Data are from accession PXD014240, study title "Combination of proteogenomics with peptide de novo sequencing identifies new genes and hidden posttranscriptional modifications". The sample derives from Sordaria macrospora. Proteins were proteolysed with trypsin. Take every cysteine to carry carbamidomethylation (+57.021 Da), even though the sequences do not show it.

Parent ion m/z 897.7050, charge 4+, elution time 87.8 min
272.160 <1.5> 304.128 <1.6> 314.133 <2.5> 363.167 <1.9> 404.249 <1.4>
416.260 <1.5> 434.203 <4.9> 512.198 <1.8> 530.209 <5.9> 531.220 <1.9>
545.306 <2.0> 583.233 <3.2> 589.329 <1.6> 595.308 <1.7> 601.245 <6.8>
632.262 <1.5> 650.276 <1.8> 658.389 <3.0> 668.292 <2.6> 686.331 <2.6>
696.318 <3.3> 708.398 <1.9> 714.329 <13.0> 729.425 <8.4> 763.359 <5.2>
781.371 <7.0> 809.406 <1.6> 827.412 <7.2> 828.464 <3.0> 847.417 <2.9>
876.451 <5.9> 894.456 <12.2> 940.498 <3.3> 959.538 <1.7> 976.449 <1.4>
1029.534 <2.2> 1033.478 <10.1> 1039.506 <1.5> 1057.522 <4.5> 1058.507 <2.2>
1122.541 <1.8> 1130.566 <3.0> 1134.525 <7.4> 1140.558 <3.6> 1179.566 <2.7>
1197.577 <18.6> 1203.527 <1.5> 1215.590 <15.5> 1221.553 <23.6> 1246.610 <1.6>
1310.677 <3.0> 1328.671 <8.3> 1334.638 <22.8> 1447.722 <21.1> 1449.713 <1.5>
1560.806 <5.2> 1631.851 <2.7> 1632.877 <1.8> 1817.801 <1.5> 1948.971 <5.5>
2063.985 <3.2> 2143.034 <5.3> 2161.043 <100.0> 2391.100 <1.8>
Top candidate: EGPPASEIIYTGLVPDTTDAIILSTGEEENAKEK (0.99)
Modifications: none
Monoisotopic mass: 3586.7778 Da
Intensity explained: 80%
Bonds covered: 20 of 33
Protein: Trafficking protein particle complex II-specific subunit 65 IgD3 domain-containing protein (SMACR_02794, A0A8S9A3P8)
Taxon: Sordaria macrospora
Peak assignments: 2161.043 (y20), 1221.553 (y11), 1334.638 (y12), 1447.722 (y13), 1197.577 (b12-H2O), 1215.590 (b12), 894.456 (b9), 1033.478 (y9), 1328.671 (b13), 1134.525 (y10), 781.371 (b8), 601.245 (internal-PDTTDA), 530.209 (internal-PDTTD), 876.451 (b9-H2O), 1948.971 (y18), 2143.034 (y20-H2O), 763.359 (b8-H2O), 1560.806 (y14), 434.203 (b5-H2O), 1057.522 (b10), 1140.558 (b11-H2O), 2063.985 (y19), 1130.566 (y21 2+), 1310.677 (b13-H2O), 847.417 (y7), 1631.851 (y15), 668.292 (b7), 314.133 (internal-PDT), 363.167 (b4-H2O), 650.276 (b7-H2O), 595.308 (internal-PPASEI), 589.329 (y5), 272.160 (internal-TGL), 1039.506 (b10-H2O), 976.449 (y8), 404.249 (y3)
Likely interfering peptide: SIVTMDVKPWDDETDMVALEAAVR (3+, m/z 897.77): 416.260 (y4), 545.306 (y5), 658.389 (y6), 729.425 (y7), 959.538 (y9)